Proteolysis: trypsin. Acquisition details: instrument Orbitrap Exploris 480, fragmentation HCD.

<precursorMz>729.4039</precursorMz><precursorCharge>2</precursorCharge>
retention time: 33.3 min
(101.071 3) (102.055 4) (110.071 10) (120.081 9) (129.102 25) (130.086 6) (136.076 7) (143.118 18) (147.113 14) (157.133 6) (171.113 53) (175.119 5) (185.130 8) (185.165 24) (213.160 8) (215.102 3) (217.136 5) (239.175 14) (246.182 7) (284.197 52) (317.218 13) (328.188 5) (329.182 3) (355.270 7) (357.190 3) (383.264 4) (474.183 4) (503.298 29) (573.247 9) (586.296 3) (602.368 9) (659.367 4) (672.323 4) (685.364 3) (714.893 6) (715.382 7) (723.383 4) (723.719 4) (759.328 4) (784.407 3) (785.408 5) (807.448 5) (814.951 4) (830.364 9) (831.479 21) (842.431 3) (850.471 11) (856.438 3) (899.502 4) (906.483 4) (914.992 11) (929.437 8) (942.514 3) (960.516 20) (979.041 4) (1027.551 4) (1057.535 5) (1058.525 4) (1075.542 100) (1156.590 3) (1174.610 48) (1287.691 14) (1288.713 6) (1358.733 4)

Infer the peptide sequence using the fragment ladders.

A neutral mass of 1456.793 Da follows from the precursor at m/z 729.4039 with charge 2+.

y ladder, read from the C-terminal end, beginning with water plus a proton (19.018):
y1 147.113: +128.095 = K
y2 246.182: +99.069 = V
y3 317.218: +71.036 = A
y4 503.298: +186.080 = W
y5 602.368: +99.070 = V
y7 831.479: +229.111 = a gap that could be Q + T
y8 960.516: +129.037 = E
y9 1075.542: +115.026 = D
y10 1174.610: +99.068 = V
y11 1287.691: +113.081 = L/I
y12 1358.733: +71.042 = A
From: last y ion; to: whole peptide (MH+); difference: 99.07 = V

b fragments, read from the N-terminus, starting with one proton (1.007):
b2 171.113: +170.106 = a gap that could be A + V, or G + L/I
b3 284.197: +113.084 = L/I
b4 383.264: +99.067 = V
b(n) 856.438: +473.174 = an unassigned stretch

Putting the steps together: VALVDE<229.111>VWAVK. This is not a full sequence. L = Leu or Ile.

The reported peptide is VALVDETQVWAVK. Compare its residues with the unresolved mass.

TQ accounts for the 229.111 gap (calc. 229.106).
Peptide mass: 1456.793 Da (calculated).

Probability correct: 0.99
Identified fragments: imm(Q) at 101.071, imm(E) at 102.055, y1-H2O at 129.102, y1-NH3 at 130.086, a2 at 143.118, y1 at 147.113, internal AL-CO at 157.133, b2 at 171.113, internal AL at 185.130, internal LV-CO at 185.165, internal LV at 213.160, internal VD at 215.102, y2 at 246.182, b3 at 284.197, y3 at 317.218, internal LVD at 328.188, internal TQV at 329.182, a4 at 355.270, internal VWA at 357.190, b4 at 383.264, internal DETQ at 474.183, y4 at 503.298, y5 at 602.368, y7 at 831.479, b8 at 856.438, y8 at 960.516, y9-H2O at 1057.535, y9-NH3 at 1058.525, y9 at 1075.542, y10-H2O at 1156.590, y10 at 1174.610, y11 at 1287.691, y12 at 1358.733